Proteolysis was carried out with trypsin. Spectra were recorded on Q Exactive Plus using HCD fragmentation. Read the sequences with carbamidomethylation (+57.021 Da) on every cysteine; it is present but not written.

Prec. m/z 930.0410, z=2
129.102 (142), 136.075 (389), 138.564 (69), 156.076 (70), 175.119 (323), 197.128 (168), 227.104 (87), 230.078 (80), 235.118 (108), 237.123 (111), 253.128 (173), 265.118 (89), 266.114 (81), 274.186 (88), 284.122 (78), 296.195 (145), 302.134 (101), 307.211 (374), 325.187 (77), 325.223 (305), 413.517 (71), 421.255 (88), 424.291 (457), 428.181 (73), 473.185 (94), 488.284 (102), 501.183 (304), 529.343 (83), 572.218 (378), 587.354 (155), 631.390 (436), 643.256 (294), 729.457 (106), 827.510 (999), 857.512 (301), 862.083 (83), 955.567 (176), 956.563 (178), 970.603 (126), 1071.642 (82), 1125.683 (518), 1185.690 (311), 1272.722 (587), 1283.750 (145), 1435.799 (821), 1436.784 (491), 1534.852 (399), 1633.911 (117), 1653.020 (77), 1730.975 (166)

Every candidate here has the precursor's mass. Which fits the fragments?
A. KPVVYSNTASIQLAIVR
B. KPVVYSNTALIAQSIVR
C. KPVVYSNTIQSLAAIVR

C - KPVVYSNTIQSLAAIVR.

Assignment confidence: secure
Ion assignments: 136.075 Imm-Y; 175.119 y1; 197.128 int PV; 274.186 y2; 296.195 int PVV; 307.211 b3-H2O; 325.223 b3; 424.291 b4; 529.343 y5; 587.354 b5; 729.457 y7; 857.512 y8; 970.603 y9; 1071.642 y10; 1185.690 y11; 1272.722 y12; 1435.799 y13; 1534.852 y14; 1633.911 y15; 1730.975 y16